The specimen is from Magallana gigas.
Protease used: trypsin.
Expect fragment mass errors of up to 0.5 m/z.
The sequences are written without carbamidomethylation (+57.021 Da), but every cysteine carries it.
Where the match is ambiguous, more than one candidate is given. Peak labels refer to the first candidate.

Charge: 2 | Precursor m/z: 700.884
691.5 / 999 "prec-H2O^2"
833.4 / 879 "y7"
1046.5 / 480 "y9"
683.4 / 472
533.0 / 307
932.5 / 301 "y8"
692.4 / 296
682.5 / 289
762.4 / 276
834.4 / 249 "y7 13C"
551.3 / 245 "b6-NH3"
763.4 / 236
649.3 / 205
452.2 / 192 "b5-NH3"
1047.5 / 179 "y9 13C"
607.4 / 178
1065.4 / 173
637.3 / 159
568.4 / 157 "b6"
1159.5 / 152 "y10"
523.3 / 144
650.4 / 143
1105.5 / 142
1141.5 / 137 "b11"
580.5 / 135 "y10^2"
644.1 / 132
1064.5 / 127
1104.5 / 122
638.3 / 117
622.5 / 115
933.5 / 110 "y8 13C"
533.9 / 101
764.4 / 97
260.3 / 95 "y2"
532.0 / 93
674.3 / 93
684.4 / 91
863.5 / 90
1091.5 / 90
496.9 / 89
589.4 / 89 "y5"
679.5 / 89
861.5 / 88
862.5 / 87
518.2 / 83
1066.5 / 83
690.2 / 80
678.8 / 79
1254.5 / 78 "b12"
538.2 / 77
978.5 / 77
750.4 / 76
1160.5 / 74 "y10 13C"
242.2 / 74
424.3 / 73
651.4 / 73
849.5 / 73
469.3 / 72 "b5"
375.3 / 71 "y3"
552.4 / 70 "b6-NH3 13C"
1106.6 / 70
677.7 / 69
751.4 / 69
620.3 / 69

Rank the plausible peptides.
AGILNVEDTLDIK - almost certain

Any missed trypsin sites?
No, none.

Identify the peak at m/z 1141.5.
m/z 1141.5: b11, the first 11 residues (AGILNVEDTLD), charge 1+.